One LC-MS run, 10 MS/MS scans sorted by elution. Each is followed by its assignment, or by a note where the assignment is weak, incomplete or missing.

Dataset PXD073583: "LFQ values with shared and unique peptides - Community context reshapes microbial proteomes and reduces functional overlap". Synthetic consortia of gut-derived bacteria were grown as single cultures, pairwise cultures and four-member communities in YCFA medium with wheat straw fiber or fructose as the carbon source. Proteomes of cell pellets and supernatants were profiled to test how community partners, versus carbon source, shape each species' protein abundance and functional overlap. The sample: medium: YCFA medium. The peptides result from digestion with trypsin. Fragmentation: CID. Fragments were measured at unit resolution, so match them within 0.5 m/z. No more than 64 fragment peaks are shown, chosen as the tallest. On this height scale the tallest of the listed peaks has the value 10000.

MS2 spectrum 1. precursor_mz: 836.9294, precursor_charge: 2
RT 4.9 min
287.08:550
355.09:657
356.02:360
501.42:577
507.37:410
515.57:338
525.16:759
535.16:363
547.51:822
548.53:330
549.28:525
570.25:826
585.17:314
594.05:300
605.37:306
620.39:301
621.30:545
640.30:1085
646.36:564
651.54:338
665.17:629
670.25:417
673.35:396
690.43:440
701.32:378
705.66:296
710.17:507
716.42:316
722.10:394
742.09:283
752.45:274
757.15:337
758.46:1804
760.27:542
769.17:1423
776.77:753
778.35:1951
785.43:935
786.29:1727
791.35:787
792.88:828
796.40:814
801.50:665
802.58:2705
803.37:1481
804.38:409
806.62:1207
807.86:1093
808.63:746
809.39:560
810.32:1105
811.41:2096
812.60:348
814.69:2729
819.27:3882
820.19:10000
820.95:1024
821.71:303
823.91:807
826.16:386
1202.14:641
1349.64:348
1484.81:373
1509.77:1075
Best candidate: not identified

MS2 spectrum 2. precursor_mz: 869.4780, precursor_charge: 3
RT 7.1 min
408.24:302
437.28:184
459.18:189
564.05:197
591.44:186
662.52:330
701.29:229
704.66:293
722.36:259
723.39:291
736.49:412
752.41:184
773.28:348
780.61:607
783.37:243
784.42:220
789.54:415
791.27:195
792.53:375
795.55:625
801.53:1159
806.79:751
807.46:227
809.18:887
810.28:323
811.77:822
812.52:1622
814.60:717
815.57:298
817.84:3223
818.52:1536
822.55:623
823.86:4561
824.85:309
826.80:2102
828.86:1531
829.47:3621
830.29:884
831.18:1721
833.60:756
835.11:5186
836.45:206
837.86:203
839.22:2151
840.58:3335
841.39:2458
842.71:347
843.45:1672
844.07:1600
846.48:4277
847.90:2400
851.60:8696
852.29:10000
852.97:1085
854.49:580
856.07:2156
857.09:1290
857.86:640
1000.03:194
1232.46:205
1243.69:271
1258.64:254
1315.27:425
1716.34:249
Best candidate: no confident match

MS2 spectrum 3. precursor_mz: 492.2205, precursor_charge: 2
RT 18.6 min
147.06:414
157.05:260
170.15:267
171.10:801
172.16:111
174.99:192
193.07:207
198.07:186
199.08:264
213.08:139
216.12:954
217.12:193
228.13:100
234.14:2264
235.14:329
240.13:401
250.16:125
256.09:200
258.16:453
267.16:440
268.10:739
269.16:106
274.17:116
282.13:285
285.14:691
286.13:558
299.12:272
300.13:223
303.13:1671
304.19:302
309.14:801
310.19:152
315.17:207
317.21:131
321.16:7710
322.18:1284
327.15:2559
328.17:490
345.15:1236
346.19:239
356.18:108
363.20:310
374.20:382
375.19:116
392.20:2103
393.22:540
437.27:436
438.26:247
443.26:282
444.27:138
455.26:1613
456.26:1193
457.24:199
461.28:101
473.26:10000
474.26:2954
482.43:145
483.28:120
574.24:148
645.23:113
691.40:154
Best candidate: not identified

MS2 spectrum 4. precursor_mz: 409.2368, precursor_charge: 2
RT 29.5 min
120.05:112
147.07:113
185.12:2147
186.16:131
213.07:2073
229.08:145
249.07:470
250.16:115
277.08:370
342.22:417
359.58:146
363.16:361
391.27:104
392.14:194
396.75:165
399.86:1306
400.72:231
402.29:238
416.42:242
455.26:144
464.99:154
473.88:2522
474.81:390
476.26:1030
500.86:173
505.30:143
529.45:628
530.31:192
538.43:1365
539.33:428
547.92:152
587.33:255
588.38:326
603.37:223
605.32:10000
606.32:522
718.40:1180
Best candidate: VLELSEK 85% or something unlisted 15%
PTMs: none
Peaks accounted for: 605.32 y5+, 185.12 a2+, 213.07 b2+, 718.40 y6+, 476.26 y4+, 606.32 y5+ 13C, 342.22 b3+, 363.16 y3+, 588.38 y5-NH3+, 587.33 y5-H2O+, 455.26 b4+, 147.07 y1+

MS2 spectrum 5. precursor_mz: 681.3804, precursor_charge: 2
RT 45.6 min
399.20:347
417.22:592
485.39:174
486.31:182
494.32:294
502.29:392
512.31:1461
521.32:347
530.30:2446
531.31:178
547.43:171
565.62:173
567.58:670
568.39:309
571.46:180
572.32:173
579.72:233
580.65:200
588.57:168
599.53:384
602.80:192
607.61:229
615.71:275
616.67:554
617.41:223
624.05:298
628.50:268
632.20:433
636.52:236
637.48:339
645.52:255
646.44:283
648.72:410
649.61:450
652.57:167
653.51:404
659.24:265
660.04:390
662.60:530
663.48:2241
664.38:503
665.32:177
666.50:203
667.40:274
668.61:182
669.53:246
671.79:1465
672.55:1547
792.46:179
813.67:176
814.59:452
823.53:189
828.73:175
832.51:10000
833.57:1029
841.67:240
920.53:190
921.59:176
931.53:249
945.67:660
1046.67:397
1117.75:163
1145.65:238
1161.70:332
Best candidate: LSDTLPTITATTK 90%
PTMs: none
From protein: Raffinose/stachyose/melibiose transport system substrate-binding protein (SAMN02745229_00652, A0A1M5TY48)
Organism: Butyrivibrio fibrisolvens
Peaks accounted for: 832.51 y8+, 530.30 b5+, 672.55 p-H2O++, 512.31 b5-H2O+, 833.57 y8+ 13C, 945.67 y9+, 417.22 b4+, 814.59 y8-H2O+, 1046.67 y10+, 502.29 a5+, 521.32 y5+, 399.20 b4-H2O+, 1161.70 y11+, 617.41 y6-NH3+, 531.31 b5+ 13C

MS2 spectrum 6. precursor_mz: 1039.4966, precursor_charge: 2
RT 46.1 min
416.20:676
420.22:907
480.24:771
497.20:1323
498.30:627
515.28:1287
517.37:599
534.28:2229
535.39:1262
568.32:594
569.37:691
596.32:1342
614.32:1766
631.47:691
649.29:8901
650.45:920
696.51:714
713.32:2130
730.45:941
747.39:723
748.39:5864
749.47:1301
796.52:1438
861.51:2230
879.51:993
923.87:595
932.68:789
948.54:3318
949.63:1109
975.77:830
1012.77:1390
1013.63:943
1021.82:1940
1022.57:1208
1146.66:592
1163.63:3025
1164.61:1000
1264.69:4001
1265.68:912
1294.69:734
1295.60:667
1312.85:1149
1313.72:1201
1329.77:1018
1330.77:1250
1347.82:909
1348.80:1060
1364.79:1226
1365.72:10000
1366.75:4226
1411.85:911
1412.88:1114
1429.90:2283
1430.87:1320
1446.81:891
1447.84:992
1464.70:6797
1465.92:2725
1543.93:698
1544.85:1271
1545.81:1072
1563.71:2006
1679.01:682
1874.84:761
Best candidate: no confident match

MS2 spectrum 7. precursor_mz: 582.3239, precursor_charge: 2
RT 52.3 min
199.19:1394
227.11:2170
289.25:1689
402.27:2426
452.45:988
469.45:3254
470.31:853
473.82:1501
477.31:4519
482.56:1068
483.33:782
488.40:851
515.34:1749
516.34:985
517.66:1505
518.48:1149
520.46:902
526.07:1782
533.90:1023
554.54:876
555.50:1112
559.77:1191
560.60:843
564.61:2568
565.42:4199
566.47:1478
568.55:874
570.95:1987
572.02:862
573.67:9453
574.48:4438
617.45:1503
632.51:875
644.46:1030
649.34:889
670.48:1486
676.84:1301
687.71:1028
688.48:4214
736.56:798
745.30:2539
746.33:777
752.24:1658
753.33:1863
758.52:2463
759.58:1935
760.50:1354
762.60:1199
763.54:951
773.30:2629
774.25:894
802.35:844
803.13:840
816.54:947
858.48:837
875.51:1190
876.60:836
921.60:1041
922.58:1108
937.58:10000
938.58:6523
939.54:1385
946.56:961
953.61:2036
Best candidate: unassigned

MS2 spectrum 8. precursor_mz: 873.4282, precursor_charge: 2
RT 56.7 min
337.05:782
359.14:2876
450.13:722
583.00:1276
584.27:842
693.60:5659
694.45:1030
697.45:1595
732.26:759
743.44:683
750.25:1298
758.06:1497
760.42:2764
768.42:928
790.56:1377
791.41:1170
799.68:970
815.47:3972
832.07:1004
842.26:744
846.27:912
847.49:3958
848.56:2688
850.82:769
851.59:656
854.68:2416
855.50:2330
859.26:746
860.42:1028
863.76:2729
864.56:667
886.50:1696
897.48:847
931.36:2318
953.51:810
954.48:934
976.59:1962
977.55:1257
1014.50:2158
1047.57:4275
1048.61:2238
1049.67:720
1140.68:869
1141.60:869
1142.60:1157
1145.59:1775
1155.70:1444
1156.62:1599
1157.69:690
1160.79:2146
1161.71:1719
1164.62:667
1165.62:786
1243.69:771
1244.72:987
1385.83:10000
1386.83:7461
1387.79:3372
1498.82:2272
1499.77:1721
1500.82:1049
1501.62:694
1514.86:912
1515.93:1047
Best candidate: MEIGAVMGAAPQANVMR 90%
PTMs: none
From protein: Phosphoribosylformylglycinamidine synthase (SAMN02745229_03150, A0A1M6BFQ8)
Organism: Butyrivibrio fibrisolvens
Peaks accounted for: 815.47 y7+, 931.36 b10+, 1014.50 y10+, 1145.59 y11+, 886.50 y8+, 1156.62 b12+, 860.42 b9+, 1244.72 y12+, 732.26 b7+, 1157.69 b12+ 13C, 743.44 y15++

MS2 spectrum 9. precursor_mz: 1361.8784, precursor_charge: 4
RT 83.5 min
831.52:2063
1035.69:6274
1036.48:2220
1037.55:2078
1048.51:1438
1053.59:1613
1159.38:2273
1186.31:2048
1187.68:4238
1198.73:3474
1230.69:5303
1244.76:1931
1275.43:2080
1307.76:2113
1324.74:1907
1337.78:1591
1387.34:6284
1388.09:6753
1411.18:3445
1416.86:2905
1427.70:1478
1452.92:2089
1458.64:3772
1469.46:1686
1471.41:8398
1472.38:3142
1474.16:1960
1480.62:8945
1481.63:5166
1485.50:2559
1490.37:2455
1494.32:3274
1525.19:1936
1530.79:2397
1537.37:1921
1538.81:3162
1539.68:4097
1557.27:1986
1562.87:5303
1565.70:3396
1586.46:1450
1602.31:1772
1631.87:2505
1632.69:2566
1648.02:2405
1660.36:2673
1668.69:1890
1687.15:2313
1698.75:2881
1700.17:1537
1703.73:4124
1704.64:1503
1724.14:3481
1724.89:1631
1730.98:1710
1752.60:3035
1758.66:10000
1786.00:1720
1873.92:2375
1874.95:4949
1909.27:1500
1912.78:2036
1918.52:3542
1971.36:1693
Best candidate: unknown

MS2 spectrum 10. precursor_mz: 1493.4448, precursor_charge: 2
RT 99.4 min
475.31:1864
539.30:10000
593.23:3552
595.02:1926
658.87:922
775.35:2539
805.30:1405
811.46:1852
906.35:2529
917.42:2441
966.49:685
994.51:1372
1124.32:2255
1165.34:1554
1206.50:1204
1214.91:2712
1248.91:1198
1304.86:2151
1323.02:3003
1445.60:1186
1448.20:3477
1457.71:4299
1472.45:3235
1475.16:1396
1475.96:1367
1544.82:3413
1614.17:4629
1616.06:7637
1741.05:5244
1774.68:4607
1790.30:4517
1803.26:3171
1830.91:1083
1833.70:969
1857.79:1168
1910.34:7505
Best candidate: not identified